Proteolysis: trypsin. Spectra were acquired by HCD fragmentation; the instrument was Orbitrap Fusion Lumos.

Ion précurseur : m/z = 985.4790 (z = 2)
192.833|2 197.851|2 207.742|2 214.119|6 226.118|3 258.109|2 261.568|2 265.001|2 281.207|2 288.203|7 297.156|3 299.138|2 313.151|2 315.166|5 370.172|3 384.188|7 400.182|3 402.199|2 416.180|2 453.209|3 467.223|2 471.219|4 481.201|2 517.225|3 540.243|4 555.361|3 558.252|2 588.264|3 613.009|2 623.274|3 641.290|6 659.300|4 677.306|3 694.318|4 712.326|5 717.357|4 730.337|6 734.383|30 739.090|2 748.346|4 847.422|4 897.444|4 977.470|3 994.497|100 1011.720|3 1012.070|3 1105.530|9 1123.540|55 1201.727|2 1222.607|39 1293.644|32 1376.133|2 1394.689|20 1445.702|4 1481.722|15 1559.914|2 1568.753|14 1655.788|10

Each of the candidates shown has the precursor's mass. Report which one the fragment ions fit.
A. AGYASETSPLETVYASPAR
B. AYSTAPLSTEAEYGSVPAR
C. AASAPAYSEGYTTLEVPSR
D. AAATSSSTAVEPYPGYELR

D
How many b and y ions match? 1 for A, 0 for B, 0 for C and 17 for D.

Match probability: 0.99
Matched peaks: {"994.497": "y8+", "1123.540": "y9+", "1222.607": "y10+", "1293.644": "y11+", "734.383": "y6+", "1394.689": "y12+", "1481.722": "y13+", "1568.753": "y14+", "1655.788": "y15+", "1105.530": "y9-H2O+", "384.188": "b5-H2O+", "288.203": "y2+", "730.337": "b9-H2O+", "214.119": "b3+", "315.166": "b4+", "659.300": "b8-H2O+", "717.357": "y6-NH3+", "748.346": "b9+", "471.219": "b6-H2O+", "847.422": "b10+", "897.444": "y7+", "677.306": "b8+", "977.470": "y8-NH3+", "297.156": "b4-H2O+", "558.252": "b7-H2O+", "402.199": "b5+"}